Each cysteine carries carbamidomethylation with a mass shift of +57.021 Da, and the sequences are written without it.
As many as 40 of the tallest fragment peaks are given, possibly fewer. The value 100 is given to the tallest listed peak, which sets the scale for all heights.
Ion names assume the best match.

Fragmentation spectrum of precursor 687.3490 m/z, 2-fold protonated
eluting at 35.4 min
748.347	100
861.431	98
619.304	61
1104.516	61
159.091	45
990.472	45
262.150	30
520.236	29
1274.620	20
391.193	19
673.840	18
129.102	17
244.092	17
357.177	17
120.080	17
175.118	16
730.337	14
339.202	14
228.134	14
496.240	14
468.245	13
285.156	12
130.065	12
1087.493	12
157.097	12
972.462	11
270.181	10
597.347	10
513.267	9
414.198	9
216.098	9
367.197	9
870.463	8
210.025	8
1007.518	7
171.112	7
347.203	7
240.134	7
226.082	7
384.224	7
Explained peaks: 748.35 y6, 861.43 y7, 619.30 y5, 1104.52 y9, 990.47 y8, 262.15 y2, 520.24 y4, 1274.62 y11, 391.19 y3, 129.10 a2, 244.09 internal NE, 357.18 internal LNE, 175.12 y1, 730.34 y6-H2O, 228.13 internal LN, 496.24 b5-NH3, 285.16 internal GLN, 1087.49 y9-NH3, 157.10 b2, 972.46 y8-H2O, 270.18 b3, 513.27 b5, 414.20 internal GLNE, 216.10 internal NE-CO, 367.20 b4-NH3, 171.11 internal GL, 226.08 internal NE-H2O, 384.22 b4
Best hit: VGLNELEVEESR
Confidence in the match: 0.99
Chemical formula: C57H96N16O23 | Precursor error: +0.0 ppm | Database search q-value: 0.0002 | Termini: one end was not made by the enzyme | Stretches of unproven order: none

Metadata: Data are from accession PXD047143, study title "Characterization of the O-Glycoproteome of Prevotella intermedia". The sample is from Prevotella intermedia ATCC 25611 = DSM 20706. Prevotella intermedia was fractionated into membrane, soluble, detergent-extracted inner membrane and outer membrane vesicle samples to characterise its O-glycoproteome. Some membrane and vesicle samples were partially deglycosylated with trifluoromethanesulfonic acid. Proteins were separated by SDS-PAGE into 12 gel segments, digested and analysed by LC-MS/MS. Cleavage enzyme: trypsin. MS used: Orbitrap Fusion Lumos.